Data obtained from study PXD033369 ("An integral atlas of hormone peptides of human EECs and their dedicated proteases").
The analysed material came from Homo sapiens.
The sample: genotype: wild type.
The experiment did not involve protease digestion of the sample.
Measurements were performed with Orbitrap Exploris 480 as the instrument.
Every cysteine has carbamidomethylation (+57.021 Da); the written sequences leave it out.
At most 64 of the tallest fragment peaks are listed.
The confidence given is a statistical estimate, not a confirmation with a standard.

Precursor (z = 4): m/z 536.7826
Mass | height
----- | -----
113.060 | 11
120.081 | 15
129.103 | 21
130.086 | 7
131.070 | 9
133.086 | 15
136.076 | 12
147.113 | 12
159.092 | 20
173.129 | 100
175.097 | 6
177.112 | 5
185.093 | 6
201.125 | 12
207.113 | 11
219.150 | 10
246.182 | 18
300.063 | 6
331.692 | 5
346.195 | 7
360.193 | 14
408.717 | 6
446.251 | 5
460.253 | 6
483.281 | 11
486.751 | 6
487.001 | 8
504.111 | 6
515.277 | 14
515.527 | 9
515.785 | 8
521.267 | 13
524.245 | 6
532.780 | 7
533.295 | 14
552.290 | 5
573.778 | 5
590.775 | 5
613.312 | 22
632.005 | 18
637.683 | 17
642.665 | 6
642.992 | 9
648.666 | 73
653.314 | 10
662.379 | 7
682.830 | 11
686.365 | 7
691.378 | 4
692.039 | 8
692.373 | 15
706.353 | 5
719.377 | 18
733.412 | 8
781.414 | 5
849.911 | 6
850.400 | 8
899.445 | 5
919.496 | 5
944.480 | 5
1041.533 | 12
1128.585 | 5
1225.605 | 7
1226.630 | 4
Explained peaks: [(129.103, "y1-18"), (130.086, "y1-17"), (136.076, "immonium Y"), (147.113, "y1"), (159.092, "immonium W"), (173.129, "a2"), (185.093, "internal PS"), (201.125, "b2"), (246.182, "y2"), (331.692, "b6(2+)"), (460.253, "b8(2+)"), (486.751, "y16(4+)"), (487.001, "y16(4+) M+1"), (521.267, "y8(2+)"), (533.295, "internal PRAHA"), (552.290, "b10(2+)"), (613.312, "y10(2+)"), (648.666, "y16(3+)"), (653.314, "y5"), (662.379, "b6"), (686.365, "y17(3+)"), (706.353, "y11(2+)"), (719.377, "internal PRAHAW"), (733.412, "b7"), (781.414, "y6"), (919.496, "b8"), (944.480, "y7"), (1041.533, "y8"), (1128.585, "y9"), (1225.605, "y10")]
Best candidate: SIPRAHAWPSPYKDYEVK (prob. 0.99)
Mods: none
Monoisotopic mass: 2143.0851 Da
Intensity explained: 60%
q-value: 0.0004
From protein: Retinoic acid-induced protein 3 (GPRC5A, Q8NFJ5)
Stretches of unproven order: P3-H6, D14-E16